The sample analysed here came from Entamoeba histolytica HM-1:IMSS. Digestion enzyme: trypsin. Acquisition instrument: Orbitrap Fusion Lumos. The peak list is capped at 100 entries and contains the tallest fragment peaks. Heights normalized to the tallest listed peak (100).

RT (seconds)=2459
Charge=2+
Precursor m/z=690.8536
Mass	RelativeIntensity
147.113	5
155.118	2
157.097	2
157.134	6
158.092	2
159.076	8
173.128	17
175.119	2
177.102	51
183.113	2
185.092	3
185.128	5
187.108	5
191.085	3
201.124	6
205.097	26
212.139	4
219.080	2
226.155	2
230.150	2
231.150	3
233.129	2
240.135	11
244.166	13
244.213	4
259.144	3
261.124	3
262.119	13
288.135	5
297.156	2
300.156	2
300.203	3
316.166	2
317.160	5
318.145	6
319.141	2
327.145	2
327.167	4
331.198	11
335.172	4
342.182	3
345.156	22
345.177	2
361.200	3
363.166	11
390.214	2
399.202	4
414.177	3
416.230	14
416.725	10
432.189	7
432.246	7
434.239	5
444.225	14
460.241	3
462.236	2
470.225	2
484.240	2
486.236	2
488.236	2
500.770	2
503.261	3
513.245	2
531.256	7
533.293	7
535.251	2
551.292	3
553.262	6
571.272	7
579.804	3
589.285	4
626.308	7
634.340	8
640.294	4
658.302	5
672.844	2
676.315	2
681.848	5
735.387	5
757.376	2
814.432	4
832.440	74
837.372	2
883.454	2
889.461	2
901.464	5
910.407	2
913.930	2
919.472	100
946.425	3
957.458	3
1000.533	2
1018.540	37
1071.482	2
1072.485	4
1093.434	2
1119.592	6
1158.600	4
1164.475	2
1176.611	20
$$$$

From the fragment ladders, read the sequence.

The precursor appears at m/z 690.8536 with charge 2+; its neutral mass is 1379.693 Da.

y series, C-terminal residue first, counted from water plus a proton (19.018):
y1 147.113: +128.095 = K
y2 244.166: +97.053 = P
y3 331.198: +87.032 = S
y4 432.246: +101.048 = T
y5 533.293: +101.047 = T
y6 634.340: +101.047 = T
y7 735.387: +101.047 = T
y8 832.440: +97.053 = P
y9 919.472: +87.032 = S
y10 1018.540: +99.068 = V
y11 1119.592: +101.052 = T
y12 1176.611: +57.019 = G
From the final y ion to the full peptide (MH+): 204.09 = a mass that would fit F + G

For the b series, read from the N-terminus and start from a proton (1.007):
b2 205.097: +204.090 = a mass that would fit F + G
b3 262.119: +57.022 = G
b4 363.166: +101.047 = T
b5 462.236: +99.070 = V

Putting the steps together: [204.090]GTVSPTTTTSPK. This is not a full sequence.

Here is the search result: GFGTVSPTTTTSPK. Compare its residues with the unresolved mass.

204.090 Da is GF, whose residues add up to 204.090.
Its calculated mass is 1379.693 Da, and the precursor gives 1379.693.

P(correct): 99%
Fragment annotation:
y1 147.113
int. SP-CO 157.097
int. GT 159.076
int. TV-CO 173.128
a2 177.102
int. TV-H2O 183.113
int. SP 185.092
int. VS 187.108
int. TV 201.124
b2 205.097
y2-H2O 226.155
y2 244.166
b3 262.119
int. PTT 300.156
y3 331.198
a4 335.172
b4-H2O 345.156
int. GTVS 345.177
b4 363.166
y8^2 416.725
y4 432.246
a5 434.239
b5-H2O 444.225
y9^2 460.241
b5 462.236
y10-H2O^2 500.770
b6-H2O 531.256
y5 533.293
y11-H2O^2 551.292
y12-H2O^2 579.804
int. PTTTTS 589.285
y6 634.340
prec-H2O^2 681.848
y7 735.387
y8-H2O 814.432
y8 832.440
y9-H2O 901.464
y9 919.472
y10-H2O 1000.533
y10 1018.540
y11 1119.592
y12-H2O 1158.600
y12 1176.611